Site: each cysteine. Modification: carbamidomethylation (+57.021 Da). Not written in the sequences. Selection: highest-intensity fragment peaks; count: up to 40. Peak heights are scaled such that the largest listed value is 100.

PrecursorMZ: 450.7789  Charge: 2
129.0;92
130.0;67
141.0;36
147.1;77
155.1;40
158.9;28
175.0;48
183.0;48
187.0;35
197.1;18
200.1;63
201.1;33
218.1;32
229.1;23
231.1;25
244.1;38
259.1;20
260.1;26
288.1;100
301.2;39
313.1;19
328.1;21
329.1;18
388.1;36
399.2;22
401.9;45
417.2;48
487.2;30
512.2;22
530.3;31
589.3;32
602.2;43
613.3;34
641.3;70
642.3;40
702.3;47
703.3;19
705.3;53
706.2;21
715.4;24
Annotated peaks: 129.0 [y1-H2O], 147.1 [y1], 641.3 [b6], 301.2 [b3], 244.1 [y4^2], 388.1 [y3], 487.2 [y4], 260.1 [y2], 715.4 [y6]
Peptide: KGN(deam)LVQLK, probability 95%; else KGNLVQ(deam)LK, probability 5%
Localization is not certain.
Calculated mass: 899.5440 Da
Error: -0.9 ppm
Share of listed intensity explained: 28%
Residues whose order the peaks leave open: K1-G2

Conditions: The analysed material came from Homo sapiens. The measurements were made on Orbitrap Fusion. Fragment masses are of low resolution, good to about 0.5 m/z.